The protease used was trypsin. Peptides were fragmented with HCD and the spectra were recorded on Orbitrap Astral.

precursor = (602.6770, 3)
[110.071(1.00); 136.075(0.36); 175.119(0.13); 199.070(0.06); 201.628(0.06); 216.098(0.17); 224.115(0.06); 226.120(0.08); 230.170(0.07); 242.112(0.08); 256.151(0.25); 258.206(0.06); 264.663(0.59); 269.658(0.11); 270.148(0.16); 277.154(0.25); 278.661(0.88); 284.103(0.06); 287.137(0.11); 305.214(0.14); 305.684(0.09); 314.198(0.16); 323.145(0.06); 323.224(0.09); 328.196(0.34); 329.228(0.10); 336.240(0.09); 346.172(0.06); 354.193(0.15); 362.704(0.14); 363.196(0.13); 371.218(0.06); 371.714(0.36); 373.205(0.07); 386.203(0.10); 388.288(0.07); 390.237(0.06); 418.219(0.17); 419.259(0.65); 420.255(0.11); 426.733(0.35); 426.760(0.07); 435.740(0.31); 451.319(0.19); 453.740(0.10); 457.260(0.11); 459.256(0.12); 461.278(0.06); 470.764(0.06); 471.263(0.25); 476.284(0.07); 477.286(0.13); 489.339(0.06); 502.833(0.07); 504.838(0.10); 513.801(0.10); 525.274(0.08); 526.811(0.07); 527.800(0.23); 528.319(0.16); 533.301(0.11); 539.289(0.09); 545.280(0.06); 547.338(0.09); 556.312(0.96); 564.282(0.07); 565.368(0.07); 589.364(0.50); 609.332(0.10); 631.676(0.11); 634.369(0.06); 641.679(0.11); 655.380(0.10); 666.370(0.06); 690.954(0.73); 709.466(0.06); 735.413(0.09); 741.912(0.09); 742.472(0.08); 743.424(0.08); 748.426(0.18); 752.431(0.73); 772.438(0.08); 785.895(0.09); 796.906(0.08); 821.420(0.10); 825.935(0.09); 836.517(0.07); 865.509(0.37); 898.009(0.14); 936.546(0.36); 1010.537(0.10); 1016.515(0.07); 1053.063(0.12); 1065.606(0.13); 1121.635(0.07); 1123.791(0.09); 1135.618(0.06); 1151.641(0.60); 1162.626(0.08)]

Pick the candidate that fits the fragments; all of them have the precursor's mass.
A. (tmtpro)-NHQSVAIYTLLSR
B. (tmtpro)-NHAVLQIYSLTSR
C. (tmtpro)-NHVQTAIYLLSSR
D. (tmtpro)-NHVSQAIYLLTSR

Select D ((tmtpro)-NHVSQAIYLLTSR).

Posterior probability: 99%
Annotated peaks: 110.071 [Imm-H], 556.312 [b2], 278.661 [b2²⁺], 752.431 [y6], 419.259 [b1], 1151.641 [y10], 589.364 [y5], 865.509 [y7], 136.075 [Imm-Y], 371.714 [b4²⁺], 936.546 [y8], 426.733 [b5-H2O²⁺], 328.196 [b3²⁺], 435.740 [b5²⁺], 277.154 [int. IY], 471.263 [b6²⁺], 527.800 [b7²⁺], 216.098 [int. SQ], 270.148 [b2-NH3²⁺], 528.319 [a2], 305.214 [cleaved tag], 362.704 [b4-H2O²⁺], 175.119 [y1], 363.196 [y3], 459.256 [y4-NH3], 269.658 [b2-H2O²⁺], 609.332 [b8²⁺], 655.380 [b3], 386.203 [int. VSQA], 539.289 [b2-NH3], 735.413 [y6-NH3], 476.284 [y4], 390.237 [int. IYL], 346.172 [y3-NH3], 461.278 [int. AIYL]